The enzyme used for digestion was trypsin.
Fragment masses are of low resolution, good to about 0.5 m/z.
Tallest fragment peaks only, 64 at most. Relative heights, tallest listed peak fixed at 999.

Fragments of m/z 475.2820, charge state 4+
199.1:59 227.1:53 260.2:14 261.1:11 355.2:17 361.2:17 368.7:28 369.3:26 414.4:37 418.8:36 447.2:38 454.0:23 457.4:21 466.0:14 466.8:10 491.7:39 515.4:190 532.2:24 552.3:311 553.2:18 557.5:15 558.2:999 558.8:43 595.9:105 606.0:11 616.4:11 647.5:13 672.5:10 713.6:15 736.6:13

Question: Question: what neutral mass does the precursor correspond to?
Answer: 1897.099 Da; that is (m/z − 1.00728) times 4.

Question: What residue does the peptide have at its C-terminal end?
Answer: R (arginine).

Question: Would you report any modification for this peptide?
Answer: No, none.

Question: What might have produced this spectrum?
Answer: IIQALKDQADKVTLVSR (almost certain)

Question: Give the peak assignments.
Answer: 558.2: y15^3, 515.4: y14^3, 595.9: y16^3, 199.1: a2, 227.1: b2, 558.8: y10^2, 454.0: y12^3, 457.4: y4-NH3

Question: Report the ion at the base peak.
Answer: What appears at m/z 558.2 is y15^3, namely the last 15 residues (QALKDQADKVTLVSR), charge 3+.